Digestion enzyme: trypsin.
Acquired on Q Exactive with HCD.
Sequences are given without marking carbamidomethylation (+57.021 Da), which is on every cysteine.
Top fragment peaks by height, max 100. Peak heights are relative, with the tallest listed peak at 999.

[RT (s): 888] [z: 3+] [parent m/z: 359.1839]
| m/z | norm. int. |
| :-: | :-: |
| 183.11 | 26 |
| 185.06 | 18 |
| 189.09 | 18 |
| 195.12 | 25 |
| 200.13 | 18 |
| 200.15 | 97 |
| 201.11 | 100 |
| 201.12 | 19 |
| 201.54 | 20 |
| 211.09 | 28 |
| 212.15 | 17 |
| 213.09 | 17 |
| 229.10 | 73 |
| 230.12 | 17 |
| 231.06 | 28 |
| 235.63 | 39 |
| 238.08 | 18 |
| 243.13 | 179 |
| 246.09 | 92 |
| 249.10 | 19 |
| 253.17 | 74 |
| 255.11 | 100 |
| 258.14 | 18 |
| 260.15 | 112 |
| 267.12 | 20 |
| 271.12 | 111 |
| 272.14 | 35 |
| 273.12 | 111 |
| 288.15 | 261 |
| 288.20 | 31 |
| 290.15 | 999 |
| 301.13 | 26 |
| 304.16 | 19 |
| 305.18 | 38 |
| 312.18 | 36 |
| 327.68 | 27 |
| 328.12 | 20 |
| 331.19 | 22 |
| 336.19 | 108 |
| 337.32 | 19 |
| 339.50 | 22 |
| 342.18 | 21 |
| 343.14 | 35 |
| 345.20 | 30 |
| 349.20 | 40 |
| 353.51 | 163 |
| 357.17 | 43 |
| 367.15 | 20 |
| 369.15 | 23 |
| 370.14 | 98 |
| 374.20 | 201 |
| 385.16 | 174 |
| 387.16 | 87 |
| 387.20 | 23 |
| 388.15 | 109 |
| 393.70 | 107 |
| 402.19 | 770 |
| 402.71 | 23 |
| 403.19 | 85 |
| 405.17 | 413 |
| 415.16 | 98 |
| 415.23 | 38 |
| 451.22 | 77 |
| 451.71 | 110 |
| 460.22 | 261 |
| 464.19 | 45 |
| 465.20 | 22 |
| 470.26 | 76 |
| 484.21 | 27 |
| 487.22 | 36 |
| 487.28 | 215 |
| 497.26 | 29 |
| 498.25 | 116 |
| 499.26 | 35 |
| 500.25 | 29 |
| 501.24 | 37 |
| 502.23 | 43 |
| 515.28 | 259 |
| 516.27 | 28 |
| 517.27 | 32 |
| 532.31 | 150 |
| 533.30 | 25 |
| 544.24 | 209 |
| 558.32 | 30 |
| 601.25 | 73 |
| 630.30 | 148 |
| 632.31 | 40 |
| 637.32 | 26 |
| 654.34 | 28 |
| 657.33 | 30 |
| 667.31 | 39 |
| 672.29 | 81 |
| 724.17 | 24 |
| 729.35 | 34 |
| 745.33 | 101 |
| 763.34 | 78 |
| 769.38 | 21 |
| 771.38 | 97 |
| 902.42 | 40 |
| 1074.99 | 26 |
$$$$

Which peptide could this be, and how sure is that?
RMNIRDDR
ID confidence: fairly confident, 90%

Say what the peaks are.
290.15 -> y2; 405.17 -> y3; 460.22 -> y7²⁺; 288.15 -> b2; 402.19 -> b3; 515.28 -> b4; 258.14 -> b4²⁺; 336.19 -> b5²⁺; 393.70 -> b6²⁺; 451.22 -> b7²⁺; 272.14 -> y2-H2O; 273.12 -> y2-NH3; 387.16 -> y3-H2O; 388.15 -> y3-NH3; 544.24 -> y4-NH3; 657.33 -> y5-NH3; 771.38 -> y6-NH3; 902.42 -> y7-NH3; 451.71 -> y7-NH3²⁺; 271.12 -> b2-NH3; 385.16 -> b3-NH3; 497.26 -> b4-H2O; 498.25 -> b4-NH3; 654.34 -> b5-NH3; 327.68 -> b5-NH3²⁺; 769.38 -> b6-NH3; 260.15 -> a2; 374.20 -> a3; 487.28 -> a4; 353.51 -> prec-NH3³⁺; 231.06 -> DD internal; 246.09 -> MN internal; 499.26 -> NIRD internal; 500.25 -> IRDD internal

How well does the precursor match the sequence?
Computed m/z 359.1857, giving -5.0 ppm error.

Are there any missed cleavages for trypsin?
2 in total, after R1 and R5.

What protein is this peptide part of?
Uncharacterized protein (LMXM_32_0110, E9B3I8), residues 339 to 346.